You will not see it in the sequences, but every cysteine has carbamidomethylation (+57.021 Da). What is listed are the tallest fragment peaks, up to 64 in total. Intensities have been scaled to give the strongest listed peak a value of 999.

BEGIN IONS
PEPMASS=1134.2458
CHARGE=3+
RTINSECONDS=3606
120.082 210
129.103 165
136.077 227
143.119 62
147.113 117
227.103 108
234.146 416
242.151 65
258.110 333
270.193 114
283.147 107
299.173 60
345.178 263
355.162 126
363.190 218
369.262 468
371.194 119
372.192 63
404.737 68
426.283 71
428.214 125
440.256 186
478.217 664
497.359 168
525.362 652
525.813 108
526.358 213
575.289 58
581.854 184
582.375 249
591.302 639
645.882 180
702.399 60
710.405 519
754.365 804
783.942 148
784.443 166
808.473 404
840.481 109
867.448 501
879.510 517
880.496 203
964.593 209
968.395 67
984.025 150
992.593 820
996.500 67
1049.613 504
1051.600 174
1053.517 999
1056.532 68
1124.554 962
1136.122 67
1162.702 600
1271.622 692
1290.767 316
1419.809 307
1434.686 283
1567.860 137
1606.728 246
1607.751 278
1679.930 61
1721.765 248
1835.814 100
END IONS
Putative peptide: RLVGVGPEALGLQEFLDGDYFAGELYLDESK
Reliability: 99%
Mass error: +8.3 ppm
Share of listed intensity explained: 85%
Bond coverage: 26 of 30
Protein: Prostamide/prostaglandin F synthase (PRXL2B, Q8TBF2)
Protein's organism: Homo sapiens
Neutral mass: 3399.716 Da
Peak annotations: y9 at 1053.52 | y10 at 1124.55 | b10 at 992.59 | y6 at 754.37 | y11 at 1271.62 | y4 at 478.22 | y5 at 591.30 | b12 at 1162.70 | b14²⁺ at 710.41 | b9 at 879.51 | b11 at 1049.61 | y7 at 867.45 | b3 at 369.26 | y2 at 234.15 | b8 at 808.47 | internal QE at 258.11 | b13 at 1290.77 | b14 at 1419.81 | y12 at 1434.69 | y3-H2O at 345.18 | b6 at 582.38 | y15 at 1721.77 | y14 at 1606.73 | imm Y at 136.08 | y3 at 363.19 | imm F at 120.08 | a10 at 964.59 | b9²⁺ at 440.26 | b12²⁺ at 581.85 | b13²⁺ at 645.88 | b15²⁺ M+1 at 784.44 | y1-H2O at 129.10 | b19²⁺ at 984.03 | b15²⁺ at 783.94 | internal GPEA at 355.16 | internal GLQE at 428.21 | internal LQE at 371.19 | y1 at 147.11 | b2 at 270.19 | b16²⁺ at 840.48 | internal PE at 227.10 | b4 at 426.28 | b8²⁺ at 404.74 | y8 at 996.50 | internal LQ at 242.15 | internal GLQ at 299.17

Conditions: Organism(s): Homo sapiens. Fragmentation type: HCD.